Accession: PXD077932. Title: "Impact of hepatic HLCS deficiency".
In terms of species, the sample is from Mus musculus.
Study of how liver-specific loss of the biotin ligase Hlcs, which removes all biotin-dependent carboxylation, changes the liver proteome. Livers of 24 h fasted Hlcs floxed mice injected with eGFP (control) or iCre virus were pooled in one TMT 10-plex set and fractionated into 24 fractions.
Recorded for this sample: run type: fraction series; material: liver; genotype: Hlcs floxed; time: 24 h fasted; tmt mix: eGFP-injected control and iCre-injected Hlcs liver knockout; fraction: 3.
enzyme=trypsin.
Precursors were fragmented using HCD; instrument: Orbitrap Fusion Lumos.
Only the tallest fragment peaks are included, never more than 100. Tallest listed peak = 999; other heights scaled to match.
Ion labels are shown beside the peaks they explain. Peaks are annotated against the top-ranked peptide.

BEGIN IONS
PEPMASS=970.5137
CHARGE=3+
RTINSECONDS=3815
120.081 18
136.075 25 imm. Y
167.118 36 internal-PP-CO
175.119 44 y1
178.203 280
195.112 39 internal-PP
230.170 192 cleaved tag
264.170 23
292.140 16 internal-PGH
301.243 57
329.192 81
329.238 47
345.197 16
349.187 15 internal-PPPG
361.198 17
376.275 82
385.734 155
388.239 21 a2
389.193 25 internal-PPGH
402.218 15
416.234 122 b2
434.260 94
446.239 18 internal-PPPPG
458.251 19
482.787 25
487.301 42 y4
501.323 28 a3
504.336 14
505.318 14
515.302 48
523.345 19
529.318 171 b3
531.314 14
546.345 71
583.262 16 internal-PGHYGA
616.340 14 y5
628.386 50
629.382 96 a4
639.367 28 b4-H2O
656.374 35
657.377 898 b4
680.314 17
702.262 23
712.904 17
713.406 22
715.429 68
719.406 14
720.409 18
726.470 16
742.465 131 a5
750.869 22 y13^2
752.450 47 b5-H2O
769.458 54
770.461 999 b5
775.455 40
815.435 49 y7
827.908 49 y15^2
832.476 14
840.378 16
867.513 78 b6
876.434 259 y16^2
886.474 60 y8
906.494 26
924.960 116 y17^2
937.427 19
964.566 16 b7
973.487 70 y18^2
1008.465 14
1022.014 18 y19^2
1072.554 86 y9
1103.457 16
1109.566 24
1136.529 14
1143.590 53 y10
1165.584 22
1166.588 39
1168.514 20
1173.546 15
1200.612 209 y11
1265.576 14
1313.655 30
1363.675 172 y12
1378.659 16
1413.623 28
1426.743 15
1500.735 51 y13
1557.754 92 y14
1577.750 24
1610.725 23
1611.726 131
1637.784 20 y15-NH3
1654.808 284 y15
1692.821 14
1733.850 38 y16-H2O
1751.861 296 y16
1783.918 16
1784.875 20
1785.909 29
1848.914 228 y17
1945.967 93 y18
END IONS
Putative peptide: (tmt)-GELQLPPPPPPGHYGAWAAQELQAR, probability 99%
Mods: a TMT 6/10/11-plex tag on the N-terminus
Formula: C131[13C]4H202N35[15N]O36
Precursor error: +0.2 ppm
Matched intensity: 72%
Backbone bonds with an ion: 20 of 24
Protein: Splicing factor 3B subunit 2 (Sf3b2, Q3UJB0)
Protein positions: 11-35
Order not shown by the fragments: G1-E2, A19-Q20, L22-A24